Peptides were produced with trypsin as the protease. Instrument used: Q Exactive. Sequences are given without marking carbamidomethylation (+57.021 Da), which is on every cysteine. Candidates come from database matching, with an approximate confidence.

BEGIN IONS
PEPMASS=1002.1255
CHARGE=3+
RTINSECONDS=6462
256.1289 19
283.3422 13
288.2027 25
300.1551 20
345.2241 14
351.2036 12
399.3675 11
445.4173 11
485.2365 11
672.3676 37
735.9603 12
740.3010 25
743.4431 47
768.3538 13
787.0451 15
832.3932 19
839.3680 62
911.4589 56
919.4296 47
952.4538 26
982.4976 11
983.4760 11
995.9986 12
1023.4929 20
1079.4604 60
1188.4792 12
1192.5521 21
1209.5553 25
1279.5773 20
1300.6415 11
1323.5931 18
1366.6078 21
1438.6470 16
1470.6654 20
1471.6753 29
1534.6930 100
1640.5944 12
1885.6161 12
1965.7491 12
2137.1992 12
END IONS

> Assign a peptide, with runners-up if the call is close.
MGHGDELVLADANFPASSICSCGPTEIR (prob. 99%)

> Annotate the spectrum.
ion	m/z
y14	1534.6930
b8	839.3680
y9	1079.4604
y8	919.4296
y6	672.3676
b14+i	1471.6753
b9	952.4538
y2	288.2027
b7	740.3010
b12	1209.5553
y10	1192.5521
y12	1366.6078
b10	1023.4929
b14	1470.6654
int(LAD)	300.1551
y11	1279.5773
int(PAS)	256.1289
y7	832.3932
b13	1323.5931

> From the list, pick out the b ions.
b7, b8, b9, b10, b12, b13 and b14.

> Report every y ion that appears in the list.
y2, y6, y7, y8, y9, y10, y11, y12 and y14.

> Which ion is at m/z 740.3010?
m/z 740.3010 represents b7, namely the first 7 residues (MGHGDEL), charge 1+.